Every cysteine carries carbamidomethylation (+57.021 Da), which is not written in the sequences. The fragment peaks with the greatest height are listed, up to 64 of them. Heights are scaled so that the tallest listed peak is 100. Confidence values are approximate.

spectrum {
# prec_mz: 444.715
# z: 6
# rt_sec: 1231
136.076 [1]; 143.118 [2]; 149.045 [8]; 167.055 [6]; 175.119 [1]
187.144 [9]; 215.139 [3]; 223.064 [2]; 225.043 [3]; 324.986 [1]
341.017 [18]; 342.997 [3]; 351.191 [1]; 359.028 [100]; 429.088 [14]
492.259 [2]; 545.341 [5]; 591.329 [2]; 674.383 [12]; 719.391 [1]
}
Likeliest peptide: YRDAGLHCLELGHTGEAGPHAM(ox)VR - possible, 60%
Neutral mass: 2662.246 Da
Interpreted peaks: 492.26 is y4 | 719.39 is y7-64 | 175.12 is y1 | 136.08 is immonium Y

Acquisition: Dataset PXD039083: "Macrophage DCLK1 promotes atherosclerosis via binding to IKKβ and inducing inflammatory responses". The material is from Homo sapiens. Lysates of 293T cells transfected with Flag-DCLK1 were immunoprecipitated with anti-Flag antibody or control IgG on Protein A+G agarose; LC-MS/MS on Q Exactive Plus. Protein cleavage by trypsin. The peptide ions were fragmented by HCD; the mass spectrometer was Q Exactive Plus.